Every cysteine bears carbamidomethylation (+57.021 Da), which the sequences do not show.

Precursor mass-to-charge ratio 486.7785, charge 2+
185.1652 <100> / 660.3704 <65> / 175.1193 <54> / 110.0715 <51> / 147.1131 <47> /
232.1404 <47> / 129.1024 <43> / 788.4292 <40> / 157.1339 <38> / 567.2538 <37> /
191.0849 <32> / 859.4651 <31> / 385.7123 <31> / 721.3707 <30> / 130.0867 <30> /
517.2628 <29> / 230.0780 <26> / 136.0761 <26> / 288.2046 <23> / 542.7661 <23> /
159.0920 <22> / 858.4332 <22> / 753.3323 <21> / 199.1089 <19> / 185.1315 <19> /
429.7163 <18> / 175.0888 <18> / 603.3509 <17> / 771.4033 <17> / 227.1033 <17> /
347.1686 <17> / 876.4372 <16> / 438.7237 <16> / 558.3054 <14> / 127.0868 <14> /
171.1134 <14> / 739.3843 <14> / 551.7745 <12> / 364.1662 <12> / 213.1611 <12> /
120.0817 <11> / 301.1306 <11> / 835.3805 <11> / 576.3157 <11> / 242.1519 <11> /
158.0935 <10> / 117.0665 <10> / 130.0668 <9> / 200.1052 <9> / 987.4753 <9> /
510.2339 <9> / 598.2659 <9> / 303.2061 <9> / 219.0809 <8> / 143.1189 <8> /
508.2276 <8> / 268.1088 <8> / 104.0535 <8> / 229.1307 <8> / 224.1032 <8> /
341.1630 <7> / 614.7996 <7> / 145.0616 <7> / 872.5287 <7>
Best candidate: LAQGDSLLR
Chance of being right: 99%
Modified residues: none
Calculated mass: 971.5400 Da
Backbone bonds with an ion: 6 of 8
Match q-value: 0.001
Observed mass: 971.542 Da
Order not shown by the fragments: D5-L7
Labelled peaks: 660.3704 [y6]; 175.1193 [y1]; 788.4292 [y7]; 157.1339 [a2]; 859.4651 [y8]; 385.7123 [y7-H2O 2+]; 288.2046 [y2]; 185.1315 [b2]; 603.3509 [y5]; 771.4033 [y7-NH3]; 158.0935 [y1-NH3]

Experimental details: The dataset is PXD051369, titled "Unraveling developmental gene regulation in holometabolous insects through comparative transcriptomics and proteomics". Organism of origin: Bombyx mori. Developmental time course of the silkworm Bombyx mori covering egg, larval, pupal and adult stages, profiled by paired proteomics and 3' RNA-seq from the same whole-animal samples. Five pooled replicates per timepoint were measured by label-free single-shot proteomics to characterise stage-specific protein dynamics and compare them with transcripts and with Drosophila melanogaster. Sample conditions: material: whole animal; time: pupa, day 3 post-pupation; stage: pupa. Enzyme: trypsin. Instrument and fragmentation method: Orbitrap Exploris 480, HCD.